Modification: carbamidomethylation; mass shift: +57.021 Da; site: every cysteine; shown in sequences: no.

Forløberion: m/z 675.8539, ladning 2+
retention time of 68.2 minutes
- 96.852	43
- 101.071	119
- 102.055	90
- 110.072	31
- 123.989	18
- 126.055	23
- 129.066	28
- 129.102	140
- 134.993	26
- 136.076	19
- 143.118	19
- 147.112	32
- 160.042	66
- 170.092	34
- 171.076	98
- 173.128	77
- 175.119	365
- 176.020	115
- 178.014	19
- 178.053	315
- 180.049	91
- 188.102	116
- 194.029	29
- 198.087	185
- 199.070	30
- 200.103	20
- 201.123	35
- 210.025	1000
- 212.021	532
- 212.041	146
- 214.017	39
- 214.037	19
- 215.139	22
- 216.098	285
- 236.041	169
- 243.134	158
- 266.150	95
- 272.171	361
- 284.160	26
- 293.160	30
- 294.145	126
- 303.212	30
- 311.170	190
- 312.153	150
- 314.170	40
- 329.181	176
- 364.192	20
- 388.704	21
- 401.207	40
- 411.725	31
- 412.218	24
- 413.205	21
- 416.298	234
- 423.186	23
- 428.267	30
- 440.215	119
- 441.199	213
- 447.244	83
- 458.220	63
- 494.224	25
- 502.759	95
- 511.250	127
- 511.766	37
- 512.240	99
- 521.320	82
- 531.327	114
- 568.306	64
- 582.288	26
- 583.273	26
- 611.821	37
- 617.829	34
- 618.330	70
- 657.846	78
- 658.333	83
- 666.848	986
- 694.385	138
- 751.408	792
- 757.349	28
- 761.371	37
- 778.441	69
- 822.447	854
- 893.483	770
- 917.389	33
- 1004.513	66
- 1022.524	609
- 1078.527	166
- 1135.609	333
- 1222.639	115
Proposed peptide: QSLEAAGYDLKR
Confidence: near certain
Precursor mass error: -0.5 ppm | Share of listed intensity explained: 64% | Protein match: Uncharacterized protein (PA0660, Q9I5R1) | Protein's organism: Pseudomonas aeruginosa | Precursor neutral mass: 1349.693 Da
Peaks accounted for:
a1: 101.071
imm(E): 102.055
int(AG): 129.066
imm(Y): 136.076
int(SL-CO): 173.128
y1: 175.119
a2: 188.102
b2-H2O: 198.087
b2-NH3: 199.070
int(AAG): 200.103
int(SL): 201.123
int(LE-CO): 215.139
b2: 216.098
int(LE): 243.134
y2: 303.212
b3-H2O: 311.170
b3-NH3: 312.153
int(LEA): 314.170
b3: 329.181
y7 2+: 411.725
y3: 416.298
b4-H2O: 440.215
b4-NH3: 441.199
y8 2+: 447.244
b4: 458.220
y9-H2O 2+: 502.759
b5-H2O: 511.250
y9 2+: 511.766
b5-NH3: 512.240
y4: 531.327
y10 2+: 568.306
b6-H2O: 582.288
b6-NH3: 583.273
y11 2+: 611.821
precursor-H2O 2+: 666.848
y5: 694.385
y6: 751.408
y7: 822.447
y8: 893.483
y9-H2O: 1004.513
y9: 1022.524
y10: 1135.609
y11: 1222.639

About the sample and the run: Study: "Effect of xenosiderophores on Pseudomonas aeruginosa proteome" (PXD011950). The biological material was derived from Pseudomonas aeruginosa PAO1. Cells lysed by sonication; protein precipitated with ammonium acetate in methanol, reduced, alkylated and digested with trypsin; nanoLC-MS/MS on an EASY-nLC 1000 with a Q Exactive Plus, label-free shotgun proteomics. Experimental condition: strain: PAO1; material: cell lysate; medium: iron-starvation medium. Digestion was done with trypsin.